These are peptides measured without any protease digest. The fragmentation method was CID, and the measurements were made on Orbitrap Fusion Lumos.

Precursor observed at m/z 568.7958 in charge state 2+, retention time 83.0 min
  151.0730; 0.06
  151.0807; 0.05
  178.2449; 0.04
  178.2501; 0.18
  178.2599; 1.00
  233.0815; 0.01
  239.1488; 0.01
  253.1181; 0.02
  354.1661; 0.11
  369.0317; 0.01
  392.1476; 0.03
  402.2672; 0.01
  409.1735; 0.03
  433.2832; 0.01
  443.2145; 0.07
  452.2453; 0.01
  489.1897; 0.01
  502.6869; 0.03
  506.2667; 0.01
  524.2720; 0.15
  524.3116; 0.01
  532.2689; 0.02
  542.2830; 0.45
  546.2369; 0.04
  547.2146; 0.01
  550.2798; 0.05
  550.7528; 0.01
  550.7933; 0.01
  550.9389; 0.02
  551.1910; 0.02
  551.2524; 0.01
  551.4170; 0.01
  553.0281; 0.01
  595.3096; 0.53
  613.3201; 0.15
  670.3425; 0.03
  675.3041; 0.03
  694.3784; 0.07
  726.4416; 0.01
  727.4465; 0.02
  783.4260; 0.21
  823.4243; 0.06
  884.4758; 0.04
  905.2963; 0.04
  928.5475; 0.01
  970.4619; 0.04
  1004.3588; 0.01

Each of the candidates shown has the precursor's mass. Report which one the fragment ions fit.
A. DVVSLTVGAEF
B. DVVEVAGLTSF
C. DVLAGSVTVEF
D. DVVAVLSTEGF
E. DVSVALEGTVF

B
b and y ions matched to peaks: 1 for A, 12 for B, 0 for C, 1 for D and 0 for E.

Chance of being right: 99%
Marked peaks: y(2) = 253.1181, y(3) = 354.1661, b(4) = 443.2145, y(5)-H2O = 506.2667, y(5) = 524.2720, b(5) = 542.2830, y(6) = 595.3096, b(6) = 613.3201, b(7) = 670.3425, y(7) = 694.3784, b(8) = 783.4260, y(8) = 823.4243, b(9) = 884.4758